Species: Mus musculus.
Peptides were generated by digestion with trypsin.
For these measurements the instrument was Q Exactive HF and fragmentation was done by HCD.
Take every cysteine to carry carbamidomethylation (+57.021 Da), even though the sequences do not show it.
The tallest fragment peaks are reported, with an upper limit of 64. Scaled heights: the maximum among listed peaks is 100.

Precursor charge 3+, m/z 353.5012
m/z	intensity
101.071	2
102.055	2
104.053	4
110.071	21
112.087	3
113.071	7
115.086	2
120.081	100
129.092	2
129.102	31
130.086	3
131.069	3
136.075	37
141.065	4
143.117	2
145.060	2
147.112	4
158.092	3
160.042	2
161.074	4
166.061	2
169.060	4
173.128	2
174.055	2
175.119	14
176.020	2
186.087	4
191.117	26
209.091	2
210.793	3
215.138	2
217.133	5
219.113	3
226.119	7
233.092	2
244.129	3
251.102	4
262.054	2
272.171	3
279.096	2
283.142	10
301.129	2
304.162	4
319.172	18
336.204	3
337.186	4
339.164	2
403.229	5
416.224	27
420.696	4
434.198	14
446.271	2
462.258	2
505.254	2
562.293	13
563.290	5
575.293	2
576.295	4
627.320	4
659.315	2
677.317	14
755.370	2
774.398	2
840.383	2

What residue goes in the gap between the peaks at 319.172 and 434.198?
The gap equals 115.026 and corresponds to aspartate (D), which has a residue mass of 115.027.

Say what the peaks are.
[(120.081, "immonium F"), (136.075, "immonium Y"), (191.117, "a2"), (319.172, "y3"), (175.119, "y1"), (677.317, "y6"), (434.198, "y4"), (562.293, "y5"), (420.696, "y7^2"), (251.102, "internal-YD-CO"), (158.092, "y1-NH3"), (112.087, "immonium R-NH3"), (219.113, "b2"), (244.129, "internal-DK"), (840.383, "y7"), (659.315, "y6-H2O"), (145.060, "internal-GS"), (339.164, "y6^2"), (279.096, "internal-YD"), (209.091, "y4-NH3^2")]

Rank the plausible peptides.
AFYDKDGSR (prob. 99%)

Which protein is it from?
Putative ATP-dependent RNA helicase Pl10 (D1Pas1, P16381), residues 51 to 59.

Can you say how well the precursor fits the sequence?
The deviation from the calculated m/z of 353.5016 is -1.0 ppm.